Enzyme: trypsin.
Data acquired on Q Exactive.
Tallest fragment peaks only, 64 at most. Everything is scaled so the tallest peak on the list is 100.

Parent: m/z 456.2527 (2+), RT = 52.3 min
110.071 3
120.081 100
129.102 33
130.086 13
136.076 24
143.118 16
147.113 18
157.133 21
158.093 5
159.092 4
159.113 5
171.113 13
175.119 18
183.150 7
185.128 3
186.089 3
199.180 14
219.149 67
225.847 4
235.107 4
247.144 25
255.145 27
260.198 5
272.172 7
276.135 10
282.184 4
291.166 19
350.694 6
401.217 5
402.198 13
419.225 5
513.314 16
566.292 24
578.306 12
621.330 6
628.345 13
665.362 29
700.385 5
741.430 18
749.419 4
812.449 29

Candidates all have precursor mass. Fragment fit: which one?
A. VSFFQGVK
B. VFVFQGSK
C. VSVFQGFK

The answer is B, VFVFQGSK.

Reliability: 99%
Fragment annotation: 120.081 = imm. F; 129.102 = y1-18; 130.086 = y1-17; 147.113 = y1; 158.093 = int QG-28; 186.089 = int QG; 219.149 = a2; 247.144 = b2; 276.135 = int FQ; 291.166 = y3; 401.217 = y4-18; 402.198 = y4-17; 419.225 = y4; 566.292 = y5; 665.362 = y6